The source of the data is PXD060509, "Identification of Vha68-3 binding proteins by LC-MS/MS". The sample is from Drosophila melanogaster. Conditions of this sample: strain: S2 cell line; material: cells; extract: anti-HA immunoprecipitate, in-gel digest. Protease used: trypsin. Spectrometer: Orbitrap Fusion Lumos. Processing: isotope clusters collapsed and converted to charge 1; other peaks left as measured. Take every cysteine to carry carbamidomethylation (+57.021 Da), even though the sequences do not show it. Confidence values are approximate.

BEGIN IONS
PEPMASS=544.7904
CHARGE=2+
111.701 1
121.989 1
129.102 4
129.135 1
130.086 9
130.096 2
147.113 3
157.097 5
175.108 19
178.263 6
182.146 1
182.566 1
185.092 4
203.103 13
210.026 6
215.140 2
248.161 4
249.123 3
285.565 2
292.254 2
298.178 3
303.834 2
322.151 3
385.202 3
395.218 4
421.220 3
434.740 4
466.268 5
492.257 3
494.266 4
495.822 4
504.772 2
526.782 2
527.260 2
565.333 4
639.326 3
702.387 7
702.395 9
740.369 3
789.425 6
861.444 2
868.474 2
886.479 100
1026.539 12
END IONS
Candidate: TTPSHVAFTK
Probability correct: 0.99
PTMs: none | Formula: C49H77N13O15 | Calculated mass: 1087.5662 Da | Mass error: +0.0 ppm | Share of listed intensity explained: 74% | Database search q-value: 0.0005 | Protein match: Heat shock 70 kDa protein cognate 5 (Hsc70-5, P29845) | Location: 85-94 | Species: Drosophila melanogaster | Measured neutral mass: 1087.566 Da | Stretches of unproven order: A7-F8
Identified fragments: y1 = 147.113; y2 = 248.161; y4 = 466.268; y5 = 565.333; y6 = 702.395; y7 = 789.425; y7++ = 395.218; y8 = 886.479; y9++ = 494.266; b2 = 203.103; b8++ = 421.220; y1-H2O = 129.102; y1-NH3 = 130.086; y8-H2O = 868.474; y8-H2O++ = 434.740; b2-H2O = 185.092; a2 = 175.108; internal FT = 249.123; internal PSH = 322.151; internal PSHVA = 492.257; internal PSHVAF = 639.326